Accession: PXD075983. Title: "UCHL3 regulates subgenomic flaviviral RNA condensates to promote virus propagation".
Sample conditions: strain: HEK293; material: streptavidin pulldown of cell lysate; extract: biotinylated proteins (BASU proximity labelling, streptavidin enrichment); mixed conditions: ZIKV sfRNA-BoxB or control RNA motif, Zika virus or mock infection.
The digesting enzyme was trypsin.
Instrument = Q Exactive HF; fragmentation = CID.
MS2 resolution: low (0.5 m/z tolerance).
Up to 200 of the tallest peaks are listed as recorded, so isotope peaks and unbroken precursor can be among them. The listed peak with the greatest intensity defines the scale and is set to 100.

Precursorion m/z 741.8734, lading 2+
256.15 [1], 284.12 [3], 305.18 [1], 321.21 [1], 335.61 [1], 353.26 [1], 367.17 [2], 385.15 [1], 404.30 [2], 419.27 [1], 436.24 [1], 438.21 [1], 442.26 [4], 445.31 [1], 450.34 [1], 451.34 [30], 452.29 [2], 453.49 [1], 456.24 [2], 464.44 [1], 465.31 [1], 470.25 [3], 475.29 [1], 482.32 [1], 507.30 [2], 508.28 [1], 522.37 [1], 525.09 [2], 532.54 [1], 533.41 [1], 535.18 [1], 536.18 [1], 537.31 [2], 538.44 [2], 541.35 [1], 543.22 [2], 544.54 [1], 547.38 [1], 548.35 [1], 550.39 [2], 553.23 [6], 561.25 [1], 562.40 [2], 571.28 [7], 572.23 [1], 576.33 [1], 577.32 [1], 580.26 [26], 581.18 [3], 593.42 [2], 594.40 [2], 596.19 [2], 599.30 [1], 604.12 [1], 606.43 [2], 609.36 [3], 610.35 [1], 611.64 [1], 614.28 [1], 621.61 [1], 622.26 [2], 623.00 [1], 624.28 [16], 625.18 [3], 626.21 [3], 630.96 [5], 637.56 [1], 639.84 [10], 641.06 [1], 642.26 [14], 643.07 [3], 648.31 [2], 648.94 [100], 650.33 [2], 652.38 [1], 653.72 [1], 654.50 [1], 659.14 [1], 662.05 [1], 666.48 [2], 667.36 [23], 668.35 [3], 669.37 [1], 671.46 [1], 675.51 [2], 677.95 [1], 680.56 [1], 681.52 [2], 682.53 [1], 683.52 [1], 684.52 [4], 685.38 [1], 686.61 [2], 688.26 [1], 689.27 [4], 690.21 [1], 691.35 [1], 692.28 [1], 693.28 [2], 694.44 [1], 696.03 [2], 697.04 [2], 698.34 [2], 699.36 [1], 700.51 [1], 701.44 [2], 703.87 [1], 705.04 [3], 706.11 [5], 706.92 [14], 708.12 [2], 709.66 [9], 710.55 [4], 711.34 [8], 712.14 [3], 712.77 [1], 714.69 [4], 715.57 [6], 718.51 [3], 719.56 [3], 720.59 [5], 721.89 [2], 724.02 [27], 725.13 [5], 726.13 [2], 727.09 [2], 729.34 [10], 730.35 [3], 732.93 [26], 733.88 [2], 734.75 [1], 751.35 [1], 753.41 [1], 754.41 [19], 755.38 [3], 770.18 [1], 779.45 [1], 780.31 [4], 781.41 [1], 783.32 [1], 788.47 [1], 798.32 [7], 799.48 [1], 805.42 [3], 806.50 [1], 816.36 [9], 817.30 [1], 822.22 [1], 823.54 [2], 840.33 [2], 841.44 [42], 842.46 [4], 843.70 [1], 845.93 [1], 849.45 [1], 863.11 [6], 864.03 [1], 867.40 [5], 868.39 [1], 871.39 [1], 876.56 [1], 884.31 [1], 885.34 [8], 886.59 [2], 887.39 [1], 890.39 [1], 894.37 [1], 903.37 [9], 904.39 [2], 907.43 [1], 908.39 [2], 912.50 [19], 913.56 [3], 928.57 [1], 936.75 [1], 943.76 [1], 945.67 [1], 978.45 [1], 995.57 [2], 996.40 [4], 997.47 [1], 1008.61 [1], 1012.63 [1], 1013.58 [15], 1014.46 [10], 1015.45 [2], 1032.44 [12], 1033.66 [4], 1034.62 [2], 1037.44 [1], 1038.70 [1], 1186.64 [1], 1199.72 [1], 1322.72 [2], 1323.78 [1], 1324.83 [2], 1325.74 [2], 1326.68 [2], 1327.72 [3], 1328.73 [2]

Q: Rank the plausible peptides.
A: DAPWTASSSEK[+304.2071]
Confidence: very high, 99%

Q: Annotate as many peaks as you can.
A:
y9++: 648.94
y5: 841.44
y1: 451.34
precursor-H2O++: 732.93
y2: 580.26
y3: 667.36
y4: 754.41
y6: 912.50
b6-H2O: 624.28
y7: 1013.58
b6: 642.26
b10: 1032.44
b7: 729.34
y9-H2O++: 639.84
b9: 903.37
b8: 816.36
b7-H2O: 711.34
b9-H2O: 885.34
b5: 571.28
b8-H2O: 798.32
b5-H2O: 553.23
y10++: 684.52
y5 isotope: 842.46
a4: 442.26
b7 isotope: 730.35
y3 isotope: 668.35
b4: 470.25
b6 isotope: 643.07
b6-H2O isotope: 625.18
b3: 284.12
y2 isotope: 581.18
y4 isotope: 755.38
y6 isotope: 913.56
y3-NH3: 650.33
y5-H2O: 823.54
y7++: 507.30
b9 isotope: 904.39
b8-H2O isotope: 799.48
b8 isotope: 817.30
b5 isotope: 572.23